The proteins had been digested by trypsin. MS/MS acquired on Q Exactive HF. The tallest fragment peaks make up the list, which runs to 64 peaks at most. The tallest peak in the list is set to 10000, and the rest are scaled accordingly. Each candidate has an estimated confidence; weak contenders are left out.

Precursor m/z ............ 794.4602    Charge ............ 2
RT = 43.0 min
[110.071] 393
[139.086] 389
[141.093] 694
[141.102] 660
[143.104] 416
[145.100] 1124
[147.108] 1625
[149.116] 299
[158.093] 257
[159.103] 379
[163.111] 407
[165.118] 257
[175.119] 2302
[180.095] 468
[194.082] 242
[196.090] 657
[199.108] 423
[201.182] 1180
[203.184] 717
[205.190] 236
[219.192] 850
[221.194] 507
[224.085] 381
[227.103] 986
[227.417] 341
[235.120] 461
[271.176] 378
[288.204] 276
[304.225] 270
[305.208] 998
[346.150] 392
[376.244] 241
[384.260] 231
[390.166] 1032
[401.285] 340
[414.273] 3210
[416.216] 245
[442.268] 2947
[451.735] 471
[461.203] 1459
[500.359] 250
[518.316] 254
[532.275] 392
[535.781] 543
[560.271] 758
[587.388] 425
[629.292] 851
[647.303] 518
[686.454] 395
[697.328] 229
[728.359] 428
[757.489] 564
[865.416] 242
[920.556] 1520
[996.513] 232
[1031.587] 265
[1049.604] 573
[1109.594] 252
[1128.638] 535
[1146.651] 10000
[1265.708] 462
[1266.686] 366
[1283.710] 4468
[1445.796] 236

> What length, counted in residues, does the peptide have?
11 amino acid residues.

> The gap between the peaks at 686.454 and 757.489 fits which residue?
The gap amounts to 71.035; the matching residue is alanine (A) at residue mass 71.037.

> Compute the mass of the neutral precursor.
Neutral mass: 1586.906 Da; formula: (m/z − 1.00728) × 2.

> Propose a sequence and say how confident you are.
(itraq8)-HPEYAVSVLLR (confidence 99%)

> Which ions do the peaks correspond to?
1146.651 y10, 414.273 a1, 442.268 b1, 175.119 y1, 920.556 y8, 461.203 internal-PEYA, 390.166 internal-PEY, 227.103 internal-PE, 560.271 internal-PEYAV, 1049.604 y9, 757.489 y7, 535.781 b7-H2O^2+, 1128.638 y10-H2O, 647.303 internal-PEYAVS, 451.735 b5^2+, 587.388 y5, 199.108 internal-PE-CO, 686.454 y6, 110.071 Imm-H, 271.176 y2-NH3, 401.285 y3, 288.204 y2, 1031.587 y9-H2O, 158.093 y1-NH3, 500.359 y4, 384.260 y3-NH3

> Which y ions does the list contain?
y1, y2, y3, y4, y5, y6, y7, y8, y9 and y10.

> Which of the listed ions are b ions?
b1 and b5.

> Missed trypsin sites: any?
It has none.